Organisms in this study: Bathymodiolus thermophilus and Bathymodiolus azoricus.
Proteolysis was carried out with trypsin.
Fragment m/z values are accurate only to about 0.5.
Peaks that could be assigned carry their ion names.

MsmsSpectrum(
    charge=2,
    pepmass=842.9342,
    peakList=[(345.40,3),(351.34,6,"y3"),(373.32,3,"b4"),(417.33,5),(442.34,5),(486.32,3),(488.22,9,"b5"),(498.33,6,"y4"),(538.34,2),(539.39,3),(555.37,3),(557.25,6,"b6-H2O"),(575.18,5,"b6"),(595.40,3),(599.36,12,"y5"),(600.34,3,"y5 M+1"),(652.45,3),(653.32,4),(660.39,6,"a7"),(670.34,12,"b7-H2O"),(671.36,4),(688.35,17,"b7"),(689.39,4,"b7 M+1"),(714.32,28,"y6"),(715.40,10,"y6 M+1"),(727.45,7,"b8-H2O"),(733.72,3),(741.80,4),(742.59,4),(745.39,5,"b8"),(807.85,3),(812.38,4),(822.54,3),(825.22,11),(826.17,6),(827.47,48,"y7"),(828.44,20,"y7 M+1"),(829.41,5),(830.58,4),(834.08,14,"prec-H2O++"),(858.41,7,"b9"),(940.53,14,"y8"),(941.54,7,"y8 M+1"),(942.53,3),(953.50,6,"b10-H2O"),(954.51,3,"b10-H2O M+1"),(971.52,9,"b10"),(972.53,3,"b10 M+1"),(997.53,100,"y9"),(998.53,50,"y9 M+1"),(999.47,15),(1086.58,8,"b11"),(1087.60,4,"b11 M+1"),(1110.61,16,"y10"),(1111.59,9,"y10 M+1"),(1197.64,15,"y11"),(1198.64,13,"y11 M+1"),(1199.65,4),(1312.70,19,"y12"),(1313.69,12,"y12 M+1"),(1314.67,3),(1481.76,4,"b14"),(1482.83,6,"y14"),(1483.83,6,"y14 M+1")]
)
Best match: AMGLDSIGILDTFFGK [99%]
Modified residues: none; Molecular formula: C77H121N17O23S; Calculated mass: 1683.8542 Da; Precursor mass error: -0.2 ppm; Intensity explained: 83%; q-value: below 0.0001; Residues the ladder does not order: A1-M2, G3-L4, G15-K16